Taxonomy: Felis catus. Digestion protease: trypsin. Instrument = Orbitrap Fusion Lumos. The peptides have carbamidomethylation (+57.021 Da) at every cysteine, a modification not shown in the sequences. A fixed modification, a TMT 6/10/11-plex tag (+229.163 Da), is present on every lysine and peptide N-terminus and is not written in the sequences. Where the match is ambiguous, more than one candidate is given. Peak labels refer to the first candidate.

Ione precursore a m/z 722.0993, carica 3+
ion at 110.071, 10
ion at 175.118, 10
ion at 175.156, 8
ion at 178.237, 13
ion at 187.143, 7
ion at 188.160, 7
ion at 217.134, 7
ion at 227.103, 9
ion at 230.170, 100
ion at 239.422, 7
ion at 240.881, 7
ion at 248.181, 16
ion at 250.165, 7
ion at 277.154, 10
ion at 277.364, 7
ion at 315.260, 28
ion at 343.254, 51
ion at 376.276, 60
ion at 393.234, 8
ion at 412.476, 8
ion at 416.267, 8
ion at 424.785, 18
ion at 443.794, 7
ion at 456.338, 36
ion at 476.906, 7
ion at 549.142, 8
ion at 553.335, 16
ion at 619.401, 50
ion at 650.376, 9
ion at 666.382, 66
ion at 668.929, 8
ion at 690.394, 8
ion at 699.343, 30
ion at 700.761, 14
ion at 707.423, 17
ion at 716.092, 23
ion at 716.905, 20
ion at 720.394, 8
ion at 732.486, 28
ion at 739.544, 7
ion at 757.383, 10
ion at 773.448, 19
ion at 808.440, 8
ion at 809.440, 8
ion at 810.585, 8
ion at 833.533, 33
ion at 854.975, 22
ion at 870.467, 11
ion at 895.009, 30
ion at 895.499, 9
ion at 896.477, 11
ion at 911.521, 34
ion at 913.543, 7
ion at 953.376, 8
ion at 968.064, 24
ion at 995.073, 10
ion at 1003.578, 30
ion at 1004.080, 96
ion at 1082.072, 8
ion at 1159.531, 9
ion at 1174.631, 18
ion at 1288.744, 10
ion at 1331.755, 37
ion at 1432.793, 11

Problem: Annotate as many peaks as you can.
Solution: 230.170 tag ion | 666.382 y7++ | 376.276 y1 | 343.254 b1 | 619.401 b3 | 1331.755 y7 | 456.338 b2 | 911.521 y11++ | 833.533 b5 | 895.009 b11++ | 732.486 b4 | 315.260 a1 | 716.092 precursor-H2O+++ | 854.975 y10++ | 716.905 y8++ | 773.448 y9++ | 424.785 y3++ | 553.335 y5++ | 1432.793 y8 | 277.154 int LY | 227.103 int PE | 416.267 y3-NH3++

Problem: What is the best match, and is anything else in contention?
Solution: ILYLTPEQEKDK
Probability: 99%